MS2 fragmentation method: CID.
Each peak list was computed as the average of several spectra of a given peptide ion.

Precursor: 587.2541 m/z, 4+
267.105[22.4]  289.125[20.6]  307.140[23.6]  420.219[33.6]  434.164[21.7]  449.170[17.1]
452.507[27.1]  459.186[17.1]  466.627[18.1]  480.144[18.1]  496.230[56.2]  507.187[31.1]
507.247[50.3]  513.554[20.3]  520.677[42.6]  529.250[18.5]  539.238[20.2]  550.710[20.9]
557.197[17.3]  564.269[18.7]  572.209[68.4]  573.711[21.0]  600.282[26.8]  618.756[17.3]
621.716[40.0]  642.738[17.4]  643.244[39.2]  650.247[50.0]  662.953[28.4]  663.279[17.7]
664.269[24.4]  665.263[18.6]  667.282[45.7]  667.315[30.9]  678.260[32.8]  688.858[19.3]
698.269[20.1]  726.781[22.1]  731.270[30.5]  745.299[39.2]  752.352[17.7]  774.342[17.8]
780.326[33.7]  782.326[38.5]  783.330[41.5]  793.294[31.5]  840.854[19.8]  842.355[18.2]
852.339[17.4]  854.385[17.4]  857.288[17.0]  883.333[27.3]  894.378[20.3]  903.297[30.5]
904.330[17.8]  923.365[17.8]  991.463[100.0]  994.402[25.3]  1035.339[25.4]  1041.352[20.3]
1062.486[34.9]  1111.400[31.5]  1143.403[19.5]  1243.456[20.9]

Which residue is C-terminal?
Lysine, i.e. K.

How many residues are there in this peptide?
Number of residues: 19.

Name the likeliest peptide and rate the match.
{"LMDEHYDENHAPINC[+57.0215]SLC[+57.0215]K": "99%"}

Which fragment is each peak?
991.463 -> y8 | 496.230 -> y8^2 | 507.247 -> y4 | 650.247 -> y5-17 | 667.282 -> y5 | 783.330 -> b13^2 | 1062.486 -> y9 | 420.219 -> y3 | 678.260 -> b11^2 | 662.953 -> y16^3 | 452.507 -> b11^3 | 600.282 -> y10^2 | 307.140 -> y2 | 726.781 -> b12^2 | 289.125 -> y2-18 | 894.378 -> y7 | 774.342 -> b13-18^2 | 904.330 -> b7 | 663.279 -> y16^3+i | 642.738 -> b10^2 | 852.339 -> y14-17^2

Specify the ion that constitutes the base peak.
Ion y8 is the peak at m/z 991.463: the last 8 residues (PINCSLCK), charge 1+.

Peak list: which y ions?
y2, y3, y4, y5, y7, y8, y9, y10 and y16.

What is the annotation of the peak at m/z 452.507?
Assignment for m/z 452.507: b11^3, i.e. the first 11 residues (LMDEHYDENHA), charge 3+.

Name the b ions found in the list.
b7, b10, b11, b12 and b13.